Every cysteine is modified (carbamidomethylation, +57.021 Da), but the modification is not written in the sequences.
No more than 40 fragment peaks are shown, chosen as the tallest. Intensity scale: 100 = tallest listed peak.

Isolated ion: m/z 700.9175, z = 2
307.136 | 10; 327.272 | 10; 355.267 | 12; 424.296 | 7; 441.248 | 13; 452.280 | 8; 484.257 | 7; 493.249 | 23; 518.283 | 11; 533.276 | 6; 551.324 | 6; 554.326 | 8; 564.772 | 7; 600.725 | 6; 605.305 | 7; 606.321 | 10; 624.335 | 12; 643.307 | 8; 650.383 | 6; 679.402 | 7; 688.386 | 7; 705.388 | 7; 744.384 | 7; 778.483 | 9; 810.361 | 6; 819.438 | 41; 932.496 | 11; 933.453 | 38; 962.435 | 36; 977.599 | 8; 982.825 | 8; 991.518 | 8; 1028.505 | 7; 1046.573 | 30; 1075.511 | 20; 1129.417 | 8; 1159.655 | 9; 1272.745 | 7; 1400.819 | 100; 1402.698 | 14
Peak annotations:
- a3, 327.27
- b3, 355.27
- internal NINV, 441.25
- b4-NH3, 452.28
- y4, 493.25
- y5, 606.32
- b6-NH3, 679.40
- y6, 705.39
- b7-NH3, 778.48
- y7, 819.44
- b9-H2O, 977.60
- y9, 1046.57
- y10, 1159.66
- y11, 1272.75
Leading candidate: KLININVLSVCK (confident, 99%)
Modified residues: only the fixed ones; Precursor mass error: -1.2 ppm; Intensity explained: 34%; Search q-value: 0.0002; Precursor neutral mass: 1399.820 Da; Order not fixed by the main ion series: N4-I5, S9-K12

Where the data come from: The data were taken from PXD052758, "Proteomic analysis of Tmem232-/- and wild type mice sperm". The sample comes from Mus musculus. Sample details: material: sperm from caudal epididymis; time: 8 weeks old; multiplexed genotypes: Tmem232 knockout and wild type. Protein cleavage by trypsin. Spectrometer: timsTOF Pro. These are deconvoluted peaks, so an ion of higher charge, the precursor included, can appear at its 1+ m/z.